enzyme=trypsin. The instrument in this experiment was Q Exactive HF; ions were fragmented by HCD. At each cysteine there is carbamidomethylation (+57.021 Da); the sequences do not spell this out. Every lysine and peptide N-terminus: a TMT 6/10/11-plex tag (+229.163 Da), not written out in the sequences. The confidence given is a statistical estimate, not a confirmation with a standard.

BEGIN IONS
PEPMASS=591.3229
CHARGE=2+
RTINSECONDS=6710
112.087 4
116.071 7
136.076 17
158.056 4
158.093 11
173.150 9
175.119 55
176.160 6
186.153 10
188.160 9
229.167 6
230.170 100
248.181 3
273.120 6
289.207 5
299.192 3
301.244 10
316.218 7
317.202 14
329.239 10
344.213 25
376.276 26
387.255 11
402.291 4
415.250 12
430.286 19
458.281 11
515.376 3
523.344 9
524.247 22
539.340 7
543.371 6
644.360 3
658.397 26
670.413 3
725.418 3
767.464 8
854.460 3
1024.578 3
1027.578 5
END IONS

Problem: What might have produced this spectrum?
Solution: SLLDYADR
Certainty: 99%

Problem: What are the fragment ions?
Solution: 175.119 -> y1; 524.247 -> y4; 317.202 -> b1; 430.286 -> b2; 543.371 -> b3; 658.397 -> b4; 158.093 -> y1-NH3; 273.120 -> y2-NH3; 289.207 -> a1; 402.291 -> a2; 515.376 -> a3; 112.087 -> immonium R-NH3; 136.076 -> immonium Y; 230.170 -> whole tag

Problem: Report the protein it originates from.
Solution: Tic110 (Tic110, R1ELU4), residues 457 to 464; it is shared, with other genes numbering 1.

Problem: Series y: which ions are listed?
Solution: y1 and y4.